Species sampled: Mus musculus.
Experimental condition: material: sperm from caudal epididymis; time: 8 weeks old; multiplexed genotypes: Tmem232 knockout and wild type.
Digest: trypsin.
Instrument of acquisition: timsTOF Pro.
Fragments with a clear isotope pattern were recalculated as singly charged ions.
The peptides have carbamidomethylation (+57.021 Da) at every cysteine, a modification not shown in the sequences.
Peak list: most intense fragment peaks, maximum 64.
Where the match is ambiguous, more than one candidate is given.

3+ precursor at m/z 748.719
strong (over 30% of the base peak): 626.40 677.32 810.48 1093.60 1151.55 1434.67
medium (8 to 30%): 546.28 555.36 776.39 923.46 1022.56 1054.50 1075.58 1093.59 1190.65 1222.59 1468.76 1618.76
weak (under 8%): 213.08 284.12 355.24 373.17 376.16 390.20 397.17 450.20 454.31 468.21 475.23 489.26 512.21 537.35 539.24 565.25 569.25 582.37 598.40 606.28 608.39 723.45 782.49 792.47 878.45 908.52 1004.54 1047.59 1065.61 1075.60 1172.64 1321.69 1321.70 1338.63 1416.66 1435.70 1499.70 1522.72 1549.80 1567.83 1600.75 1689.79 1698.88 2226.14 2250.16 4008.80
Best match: RVVVTAPSPDAPMFVMGVNEK - 99%
Elemental formula: C99H162N26O29S2; Calculated mass: 2243.1442 Da; Explained intensity: 91%; Bond coverage: 15 of 20; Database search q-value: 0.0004; Measured neutral mass: 2243.135 Da
Ion assignments: 390.20 y3 | 489.26 y4 | 546.28 y5 | 677.32 y6 | 776.39 y7 | 923.46 y8 | 1054.50 y9 | 1151.55 y10 | 1222.59 y11 | 1434.67 y13 | 1618.76 y15 | 1689.79 y16 | 355.24 b3 | 454.31 b4 | 555.36 b5 | 626.40 b6 | 723.45 b7 | 810.48 b8 | 1022.56 b10 | 1093.60 b11 | 1190.65 b12 | 1321.69 b13 | 1468.76 b14 | 1567.83 b15 | 1698.88 b16 | 878.45 b17++ | 373.17 y3-NH3 | 1416.66 y13-H2O | 1600.75 y15-H2O | 537.35 b5-H2O | 608.39 b6-H2O | 792.47 b8-H2O | 1004.54 b10-H2O | 1075.58 b11-H2O | 1172.64 b12-H2O | 1549.80 b15-H2O | 598.40 a6 | 782.49 a8 | 213.08 int(PD) | 284.12 int(PDA) | 376.16 int(PMF) | 397.17 int(PSPD) | 468.21 int(PSPDA) | 475.23 int(PMFV) | 512.21 int(PDAPM) | 606.28 int(PMFVM)